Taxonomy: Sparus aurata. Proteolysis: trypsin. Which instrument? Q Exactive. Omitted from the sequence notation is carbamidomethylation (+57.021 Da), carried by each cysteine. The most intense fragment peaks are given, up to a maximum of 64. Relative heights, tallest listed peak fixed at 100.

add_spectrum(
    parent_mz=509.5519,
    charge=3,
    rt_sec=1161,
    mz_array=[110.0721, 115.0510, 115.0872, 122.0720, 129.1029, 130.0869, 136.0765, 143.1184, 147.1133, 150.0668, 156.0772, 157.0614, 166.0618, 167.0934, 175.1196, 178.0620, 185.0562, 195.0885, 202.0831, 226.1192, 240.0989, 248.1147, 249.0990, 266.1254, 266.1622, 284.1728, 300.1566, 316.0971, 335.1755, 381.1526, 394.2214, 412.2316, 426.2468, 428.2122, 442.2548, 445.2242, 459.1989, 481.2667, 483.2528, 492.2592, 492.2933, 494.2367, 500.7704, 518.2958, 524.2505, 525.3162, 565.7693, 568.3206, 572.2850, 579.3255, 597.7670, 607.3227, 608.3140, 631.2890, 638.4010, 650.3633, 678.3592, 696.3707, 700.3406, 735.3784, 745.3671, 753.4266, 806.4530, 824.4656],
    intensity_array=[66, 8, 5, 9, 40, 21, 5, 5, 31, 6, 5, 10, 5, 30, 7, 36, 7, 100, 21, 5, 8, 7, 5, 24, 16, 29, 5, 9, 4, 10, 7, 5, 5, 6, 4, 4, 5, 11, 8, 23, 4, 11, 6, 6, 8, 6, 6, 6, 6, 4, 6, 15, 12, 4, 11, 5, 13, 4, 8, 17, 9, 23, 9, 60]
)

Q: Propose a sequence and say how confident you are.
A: SNMM[Oxidation]SSQHSSVGMK
Confidence: 0.95

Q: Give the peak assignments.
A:
110.0721	H immonium
129.1029	y1-H2O
130.0869	y1-NH3
147.1133	y1
185.0562	b2-NH3
202.0831	b2
316.0971	b3-NH3
335.1755	y3
428.2122	y8-H2O++
524.2505	y10++
565.7693	y11-CH4SO++
597.7670	y11++
608.3140	y6
745.3671	y7
Looks chimeric with: GHADLLQHK/2 at m/z 509.78, with b2 195.0885, b3 266.1254, y2 284.1728, b4 381.1526, y3 412.2316, b5 494.2367, y4 525.3162, b6 607.3227, y5 638.4010, b7 735.3784, y6 753.4266, y7 824.4656